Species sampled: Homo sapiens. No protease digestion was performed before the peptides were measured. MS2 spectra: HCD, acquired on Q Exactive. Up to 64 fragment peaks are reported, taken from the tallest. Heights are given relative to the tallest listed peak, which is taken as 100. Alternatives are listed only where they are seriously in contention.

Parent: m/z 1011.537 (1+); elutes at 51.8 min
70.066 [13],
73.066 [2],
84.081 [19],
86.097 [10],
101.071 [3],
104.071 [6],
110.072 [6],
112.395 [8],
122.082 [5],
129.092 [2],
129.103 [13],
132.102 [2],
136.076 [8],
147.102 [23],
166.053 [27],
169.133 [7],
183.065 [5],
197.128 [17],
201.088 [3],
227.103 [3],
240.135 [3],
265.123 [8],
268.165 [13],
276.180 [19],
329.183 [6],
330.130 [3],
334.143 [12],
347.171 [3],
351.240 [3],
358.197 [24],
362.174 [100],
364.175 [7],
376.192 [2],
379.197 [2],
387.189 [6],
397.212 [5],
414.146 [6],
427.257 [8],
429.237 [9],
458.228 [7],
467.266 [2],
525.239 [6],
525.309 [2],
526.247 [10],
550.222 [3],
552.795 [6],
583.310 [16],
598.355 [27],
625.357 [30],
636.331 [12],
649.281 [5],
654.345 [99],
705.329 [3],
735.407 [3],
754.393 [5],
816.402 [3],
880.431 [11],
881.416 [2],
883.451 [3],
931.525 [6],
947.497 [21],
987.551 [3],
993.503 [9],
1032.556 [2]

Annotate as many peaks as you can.
132.102 [y1 +L]; 358.197 [y3 +PE]; 429.237 [y4 +A]; 625.357 [y6 +PV]; 754.393 [y7 +E]; 883.451 [y8 +E]; 387.189 [b3 +KEE]; 583.310 [b5 +PV]; 654.345 [b6 +A]; 880.431 [b8 +PE]; 636.331 [b6-H2O]; 268.165 [int(PVA)]; 397.212 [int(EPVA)]; 70.066 [immonium P]; 84.081 [immonium K-NH3]; 86.097 [immonium L/I]

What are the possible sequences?
KEEPVAPEL, probability 0.99

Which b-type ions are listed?
b3, b5, b6 and b8.

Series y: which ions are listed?
y1, y3, y4, y6, y7 and y8.